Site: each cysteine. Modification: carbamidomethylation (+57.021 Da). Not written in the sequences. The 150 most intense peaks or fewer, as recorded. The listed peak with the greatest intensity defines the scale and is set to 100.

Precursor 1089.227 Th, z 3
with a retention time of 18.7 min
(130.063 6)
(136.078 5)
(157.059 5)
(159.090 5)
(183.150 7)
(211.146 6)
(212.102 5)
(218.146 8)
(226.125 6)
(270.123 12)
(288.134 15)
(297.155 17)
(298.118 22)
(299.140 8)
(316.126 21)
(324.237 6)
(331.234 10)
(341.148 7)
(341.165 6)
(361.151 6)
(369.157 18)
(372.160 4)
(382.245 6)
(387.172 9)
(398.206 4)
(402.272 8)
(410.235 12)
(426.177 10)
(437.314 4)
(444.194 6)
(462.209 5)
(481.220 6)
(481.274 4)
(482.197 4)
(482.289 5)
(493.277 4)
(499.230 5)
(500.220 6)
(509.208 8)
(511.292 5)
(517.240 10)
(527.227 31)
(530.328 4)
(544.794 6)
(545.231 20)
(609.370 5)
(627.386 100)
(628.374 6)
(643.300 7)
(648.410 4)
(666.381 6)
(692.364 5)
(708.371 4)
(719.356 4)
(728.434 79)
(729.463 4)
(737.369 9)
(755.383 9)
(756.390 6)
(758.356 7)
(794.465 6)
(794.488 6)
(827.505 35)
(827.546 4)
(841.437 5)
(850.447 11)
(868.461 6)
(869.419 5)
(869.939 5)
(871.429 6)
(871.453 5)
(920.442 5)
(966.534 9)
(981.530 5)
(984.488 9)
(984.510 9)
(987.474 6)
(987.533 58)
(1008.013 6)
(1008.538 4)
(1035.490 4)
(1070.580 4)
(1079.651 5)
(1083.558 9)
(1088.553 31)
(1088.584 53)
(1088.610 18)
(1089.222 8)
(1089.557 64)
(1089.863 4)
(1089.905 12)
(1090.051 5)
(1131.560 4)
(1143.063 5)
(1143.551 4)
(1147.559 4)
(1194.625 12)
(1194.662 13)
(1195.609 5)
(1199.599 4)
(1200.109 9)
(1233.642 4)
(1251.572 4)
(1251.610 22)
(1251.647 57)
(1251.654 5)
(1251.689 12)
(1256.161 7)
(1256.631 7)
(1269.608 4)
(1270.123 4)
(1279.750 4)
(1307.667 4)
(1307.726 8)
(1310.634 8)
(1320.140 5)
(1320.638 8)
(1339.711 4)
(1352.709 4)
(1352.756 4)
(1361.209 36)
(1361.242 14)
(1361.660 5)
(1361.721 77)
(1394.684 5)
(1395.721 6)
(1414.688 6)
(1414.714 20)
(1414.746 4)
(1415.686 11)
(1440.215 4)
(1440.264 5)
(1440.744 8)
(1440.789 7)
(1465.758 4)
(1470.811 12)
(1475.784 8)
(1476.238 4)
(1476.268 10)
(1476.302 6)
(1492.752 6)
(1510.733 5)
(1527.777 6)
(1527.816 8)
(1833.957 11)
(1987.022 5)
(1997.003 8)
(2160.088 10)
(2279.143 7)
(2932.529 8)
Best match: EWAGTPILLNDKGDIDLYYTCVTPGAAIAK 99%
Elemental formula: C148H229N35O46S
Calculated mass: 3264.6377 Da
Matched intensity: 57%
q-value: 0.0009
Observed mass: 3264.659 Da
Residues whose order the peaks leave open: E1-W2, P6-I7, N10-G13, I15-D16, G25-A26, A29-K30
Annotated peaks: [(136.078, "immonium Y"), (159.090, "immonium W"), (183.150, "PI-CO internal"), (211.146, "PI internal"), (218.146, "y2"), (288.134, "a2"), (297.155, "PGAA internal"), (298.118, "b2-H2O"), (316.126, "b2"), (331.234, "y3"), (369.157, "b3-H2O"), (387.172, "b3"), (402.272, "y4"), (426.177, "b4-H2O"), (437.314, "PILL internal"), (444.194, "b4"), (517.240, "a5"), (527.227, "b5-H2O"), (530.328, "y6"), (544.794, "y11(2+)"), (545.231, "b5"), (627.386, "y7"), (666.381, "PILLND internal"), (728.434, "y8"), (737.369, "b7-H2O"), (755.383, "b7"), (756.390, "b7 iso1"), (827.505, "y9"), (850.447, "b8-H2O"), (868.461, "b8"), (869.939, "b16(2+)"), (981.530, "b9"), (987.533, "y10"), (1008.013, "b18(2+)"), (1070.580, "y11-H2O"), (1083.558, "p-NH3(3+)"), (1089.222, "p(3+)"), (1131.560, "b20-NH3(2+)"), (1143.063, "y21(2+)"), (1199.599, "y22(2+)"), (1200.109, "y22(2+) iso1"), (1233.642, "y12-H2O"), (1251.647, "y12"), (1256.161, "y23(2+)"), (1269.608, "b22(2+)"), (1320.140, "b23(2+)"), (1320.638, "b23(2+) iso1"), (1352.709, "y25-NH3(2+)"), (1361.209, "y25(2+)"), (1361.721, "y25(2+) iso1"), (1395.721, "b13"), (1414.714, "y13"), (1440.264, "y27(2+)"), (1475.784, "y28(2+)"), (1492.752, "b14-H2O"), (1510.733, "b14"), (1527.777, "y14"), (1833.957, "b17-H2O"), (1997.003, "b18-H2O"), (2160.088, "b19-H2O"), (2279.143, "b20"), (2932.529, "y28-H2O")]

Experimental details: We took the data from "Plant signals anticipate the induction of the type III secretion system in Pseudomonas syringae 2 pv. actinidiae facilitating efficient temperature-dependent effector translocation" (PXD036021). Taxonomy: Pseudomonas syringae. Secretome of Pseudomonas syringae pv. actinidiae biovar 3 was compared after 24 h in hrp-inducing minimal medium with or without kiwifruit or tomato leaf extract. The study asks how plant signals and temperature affect type III secretion and protein secretion. Protease for the digest: trypsin. Acquisition instrument: TripleTOF 5600.